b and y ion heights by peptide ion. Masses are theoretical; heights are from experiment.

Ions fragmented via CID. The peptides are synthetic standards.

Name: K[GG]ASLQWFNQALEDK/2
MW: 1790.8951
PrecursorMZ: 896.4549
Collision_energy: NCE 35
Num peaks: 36
262.140 6 y2
314.182 19 b2
391.182 12 y3
401.214 10 b3
409.206 1 y7^2
482.740 5 y8^2
488.256 2 b7^2
504.266 21 y4
514.298 23 b4
545.277 15 b8^2
575.304 26 y5
575.780 6 y9^2
609.307 1 b9^2
639.809 5 y10^2
642.357 41 b5
701.367 4 b11^2
703.362 13 y6
739.867 1 y12^2
765.889 5 b12^2
775.386 4 y13^2
817.405 54 y7
823.402 7 b13^2
828.436 39 b6
964.473 64 y8
975.505 32 b7
1089.548 11 b8
1150.553 100 y9
1217.606 18 b9
1278.611 48 y10
1288.643 17 b10
1391.695 28 y11
1401.727 25 b11
1478.727 65 y12
1530.770 19 b12
1549.765 5 y13
1645.797 10 b13

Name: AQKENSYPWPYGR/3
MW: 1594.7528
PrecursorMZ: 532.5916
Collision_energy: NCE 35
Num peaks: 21
200.103 2 b2
246.632 8 y4^2
328.198 2 b3
388.198 100 y6^2
395.204 3 y3
411.193 39 b7^2
457.241 2 b4
459.719 7 b8^2
469.730 7 y7^2
492.257 65 y4
513.246 4 y8^2
552.759 28 b9^2
571.283 1 b5
601.285 2 b10^2
634.788 1 y10^2
658.315 4 b6
678.336 10 y5
698.836 11 y11^2
775.389 68 y6
821.379 44 b7
1104.511 2 b9

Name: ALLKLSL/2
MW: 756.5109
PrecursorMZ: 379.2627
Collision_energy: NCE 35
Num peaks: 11
132.102 2 y1
185.128 32 b2
219.134 2 y2
287.202 1 y5^2
298.213 4 b3
332.218 1 y3
343.744 3 y6^2
460.313 10 y4
539.392 2 b5
573.397 100 y5
626.424 6 b6

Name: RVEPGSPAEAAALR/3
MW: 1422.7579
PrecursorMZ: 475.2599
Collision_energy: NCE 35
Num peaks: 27
175.119 5 y1
251.161 3 y5^2
288.203 20 y2
313.666 7 b6^2
315.682 7 y6^2
359.240 38 y3
362.193 11 b7^2
385.219 21 b3
397.711 25 b8^2
399.727 100 y8^2
430.277 59 y4
443.243 7 y9^2
462.233 53 b9^2
497.751 55 b10^2
501.314 50 y5
520.280 12 y11^2
533.270 36 b11^2
539.294 12 b5
568.788 31 b12^2
625.330 12 b13^2
626.326 72 b6
630.357 28 y6
634.336 2 y13^2
701.394 10 y7
794.416 8 b8
798.447 8 y8
923.458 2 b9

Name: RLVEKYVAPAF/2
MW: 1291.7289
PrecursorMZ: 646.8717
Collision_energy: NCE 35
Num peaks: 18
237.123 3 y2
334.176 35 y3
369.261 3 b3
398.224 4 y7^2
405.213 19 y4
444.769 3 b7^2
462.745 3 y8^2
480.287 3 b8^2
498.303 7 b4
512.279 1 y9^2
528.814 8 b9^2
564.332 27 b10^2
568.821 2 y10^2
626.398 6 b5
789.462 7 b6
795.440 3 y7
888.530 28 b7
959.567 100 b8

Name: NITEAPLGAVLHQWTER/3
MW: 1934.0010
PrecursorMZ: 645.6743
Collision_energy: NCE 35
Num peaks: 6
228.134 5 b2
570.301 1 y9^2
703.881 7 y12^2
739.398 5 b7
803.920 11 y14^2
854.444 100 y15^2

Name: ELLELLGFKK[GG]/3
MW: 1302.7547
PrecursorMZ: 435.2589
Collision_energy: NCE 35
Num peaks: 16
195.129 3 y2^2
243.134 18 b2
261.156 6 y1
268.663 5 y3^2
297.174 51 y4^2
353.716 49 y5^2
356.218 6 b3
389.251 4 y2
410.258 100 y6^2
474.779 59 y7^2
522.310 3 b9^2
531.321 31 y8^2
536.319 3 y3
593.341 17 y4
598.345 3 b5
706.425 3 y5

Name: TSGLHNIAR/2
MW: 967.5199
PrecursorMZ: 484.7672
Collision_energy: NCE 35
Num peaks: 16
175.119 16 y1
189.087 7 b2
246.156 26 y2
305.675 49 y5^2
359.240 22 y3
362.193 12 b7^2
390.727 88 y7^2
397.711 2 b8^2
434.243 60 y8^2
473.283 70 y4
496.251 13 b5
610.342 100 y5
723.378 14 b7
780.448 23 y7
794.416 10 b8
867.480 1 y8

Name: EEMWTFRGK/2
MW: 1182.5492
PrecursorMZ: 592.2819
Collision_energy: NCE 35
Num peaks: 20
204.134 5 y2
259.092 21 b2
304.679 2 y5^2
360.235 13 y3
390.133 16 b3
397.719 11 y6^2
463.239 100 y7^2
490.718 7 b7^2
507.304 53 y4
519.229 13 b8^2
527.761 48 y8^2
576.212 34 b4
608.352 98 y5
677.260 7 b5
794.431 73 y6
824.328 3 b6
925.471 34 y7
980.429 9 b7
1037.451 17 b8
1054.514 6 y8

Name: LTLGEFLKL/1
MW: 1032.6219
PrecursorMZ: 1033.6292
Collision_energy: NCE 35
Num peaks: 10
373.281 14 y3
514.287 16 b5
520.349 41 y4
649.392 11 y5
661.356 73 b6
706.413 41 y6
774.440 100 b7
819.497 57 y7
902.535 81 b8
920.545 54 y8

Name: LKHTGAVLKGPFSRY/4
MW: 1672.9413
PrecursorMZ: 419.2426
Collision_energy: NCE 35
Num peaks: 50
127.087 3 b3^3
179.776 1 b5^3
182.081 17 y1
213.111 3 y3^2
240.650 4 b4^2
242.186 19 b2
269.161 8 b5^2
274.173 4 b8^3
285.489 6 y7^3
286.645 15 y4^2
304.679 20 b6^2
316.871 5 b9^3
323.184 8 y8^3
335.171 33 y5^2
335.878 14 b10^3
338.182 9 y2
354.214 22 b7^2
356.206 19 y9^3
363.682 49 y6^2
368.229 14 b11^3
379.245 14 b3
398.893 32 y11^3
410.756 69 b8^2
425.214 19 y3
427.730 23 y7^2
432.575 12 y12^3
446.263 3 b13^3
474.803 17 b9^2
478.261 97 y13^3
480.293 8 b4
484.272 55 y8^2
498.296 12 b14^3
503.314 11 b10^2
520.960 100 y14^3
533.806 73 y9^2
537.314 49 b5
551.840 4 b11^2
569.324 59 y10^2
572.283 77 y4
597.835 54 y11^2
608.352 7 b6
625.374 1 b12^2
648.359 13 y12^2
669.336 13 y5
707.420 18 b7
716.888 19 y13^2
726.357 50 y6
746.941 1 b14^2
820.504 7 b8
854.452 4 y7

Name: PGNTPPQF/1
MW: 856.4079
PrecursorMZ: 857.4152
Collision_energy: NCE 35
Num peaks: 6
391.198 12 y3
467.225 4 b5
488.250 100 y4
589.298 6 y5
692.336 13 b7
760.362 1 y7